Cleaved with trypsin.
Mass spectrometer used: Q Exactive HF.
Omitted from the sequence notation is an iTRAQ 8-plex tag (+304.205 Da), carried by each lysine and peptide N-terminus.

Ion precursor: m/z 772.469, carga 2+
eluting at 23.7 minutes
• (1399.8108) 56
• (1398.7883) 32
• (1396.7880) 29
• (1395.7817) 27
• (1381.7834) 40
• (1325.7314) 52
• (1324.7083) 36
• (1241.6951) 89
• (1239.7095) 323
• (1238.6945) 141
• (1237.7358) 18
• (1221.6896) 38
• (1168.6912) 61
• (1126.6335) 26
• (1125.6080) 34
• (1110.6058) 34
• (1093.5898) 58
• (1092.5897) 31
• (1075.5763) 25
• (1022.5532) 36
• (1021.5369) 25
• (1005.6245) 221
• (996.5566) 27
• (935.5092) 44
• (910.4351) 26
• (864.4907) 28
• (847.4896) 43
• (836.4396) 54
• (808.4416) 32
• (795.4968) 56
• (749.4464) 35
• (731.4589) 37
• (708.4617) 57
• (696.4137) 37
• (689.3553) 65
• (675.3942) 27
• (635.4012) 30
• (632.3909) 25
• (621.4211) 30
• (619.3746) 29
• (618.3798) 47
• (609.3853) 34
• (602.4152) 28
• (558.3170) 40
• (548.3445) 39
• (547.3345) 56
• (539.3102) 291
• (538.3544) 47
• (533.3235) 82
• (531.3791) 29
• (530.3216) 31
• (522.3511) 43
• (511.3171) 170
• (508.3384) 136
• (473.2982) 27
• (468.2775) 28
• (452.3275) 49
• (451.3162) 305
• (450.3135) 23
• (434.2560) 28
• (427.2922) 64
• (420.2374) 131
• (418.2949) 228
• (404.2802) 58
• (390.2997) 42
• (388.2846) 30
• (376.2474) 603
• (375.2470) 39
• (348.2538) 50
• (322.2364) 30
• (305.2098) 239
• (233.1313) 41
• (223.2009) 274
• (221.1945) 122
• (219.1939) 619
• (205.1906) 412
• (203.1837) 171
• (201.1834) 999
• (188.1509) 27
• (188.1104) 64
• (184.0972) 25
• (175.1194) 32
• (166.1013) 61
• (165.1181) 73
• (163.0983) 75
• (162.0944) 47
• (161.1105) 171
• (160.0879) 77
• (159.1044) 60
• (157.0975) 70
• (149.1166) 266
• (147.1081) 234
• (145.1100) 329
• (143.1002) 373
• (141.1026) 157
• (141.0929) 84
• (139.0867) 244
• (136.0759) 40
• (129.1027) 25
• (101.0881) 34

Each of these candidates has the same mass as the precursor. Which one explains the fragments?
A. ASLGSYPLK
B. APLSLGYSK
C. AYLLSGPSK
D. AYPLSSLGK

D - AYPLSSLGK.

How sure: 99%
Peaks accounted for: immonium Y at 136.08 | tag ion at 305.21 | a1+ at 348.25 | b1+ at 376.25 | y1+ at 451.32 | y2+ at 508.34 | a2+ at 511.32 | b2+ at 539.31 | y3+ at 621.42 | y4+ at 708.46 | b4+ at 749.45 | y5+ at 795.50 | y7+ at 1005.62 | y8+ at 1168.69